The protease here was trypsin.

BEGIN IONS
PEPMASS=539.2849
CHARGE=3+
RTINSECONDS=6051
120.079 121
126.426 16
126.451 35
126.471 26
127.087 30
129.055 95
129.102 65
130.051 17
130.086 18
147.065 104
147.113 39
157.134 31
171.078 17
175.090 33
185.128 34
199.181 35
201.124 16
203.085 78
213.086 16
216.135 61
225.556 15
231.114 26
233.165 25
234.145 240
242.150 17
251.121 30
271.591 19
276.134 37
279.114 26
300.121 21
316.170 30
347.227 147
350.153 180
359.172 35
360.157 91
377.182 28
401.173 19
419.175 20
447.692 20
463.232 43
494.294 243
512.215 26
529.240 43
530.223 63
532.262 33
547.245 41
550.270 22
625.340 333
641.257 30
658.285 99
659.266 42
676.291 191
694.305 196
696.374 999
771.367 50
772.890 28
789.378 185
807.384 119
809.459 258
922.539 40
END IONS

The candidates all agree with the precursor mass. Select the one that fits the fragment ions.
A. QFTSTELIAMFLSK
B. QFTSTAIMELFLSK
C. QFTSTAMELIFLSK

A fits best. In terms of matched b and y ions, the counts are 12 for A, 6 for B and 6 for C.

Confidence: high
Ion assignments:
120.079 imm. F
129.102 y1-H2O+
130.086 y1-NH3+
147.113 y1+
157.134 int IA-CO
175.090 int AM-CO
185.128 int IA
201.124 int LS
203.085 int AM
216.135 y2-H2O+
234.145 y2+
251.121 int MF-CO
276.134 b2+
279.114 int MF
316.170 int IAM
347.227 y3+
350.153 int AMF
359.172 b3-H2O+
360.157 b3-NH3+
377.182 b3+
419.175 int TSTE
494.294 y4+
547.245 b5-H2O+
625.340 y5+
676.291 b6-H2O+
694.305 b6+
696.374 y6+
789.378 b7-H2O+
807.384 b7+
809.459 y7+
922.539 y8+